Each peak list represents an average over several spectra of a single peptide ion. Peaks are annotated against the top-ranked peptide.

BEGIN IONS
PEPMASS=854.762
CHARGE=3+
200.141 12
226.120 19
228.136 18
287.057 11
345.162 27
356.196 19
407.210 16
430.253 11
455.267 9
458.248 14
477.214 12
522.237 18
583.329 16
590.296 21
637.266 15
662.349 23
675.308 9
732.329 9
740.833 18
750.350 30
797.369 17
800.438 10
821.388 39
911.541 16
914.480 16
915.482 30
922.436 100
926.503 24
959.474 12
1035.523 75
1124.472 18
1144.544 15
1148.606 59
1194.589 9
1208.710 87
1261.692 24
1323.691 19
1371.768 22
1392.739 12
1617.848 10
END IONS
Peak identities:
407.210,y3
522.237,y4
637.266,y5
750.350,y6
821.388,y7
922.436,y8
1035.523,y9
1148.606,y10
1261.692,y11
228.136,b2
356.196,b3
455.267,b4
1194.589,b21++
200.141,a2
226.120,int PQ
Rank 1: LNQVC[Carbamidomethyl]AKDPQM[Oxidation]LLITAIDDTMR [high, 95%]; or LNQVC[Carbamidomethyl]AKDP[Oxidation]QMLLITAIDDTMR [very low, 5%]
The fragments leave the site open.
Explained intensity: 49% | Source protein: Uncharacterized protein YmgD (ymgD, P0AB46) | Residues: 83-104

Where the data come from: The sample is from Escherichia coli. Fragmented using HCD.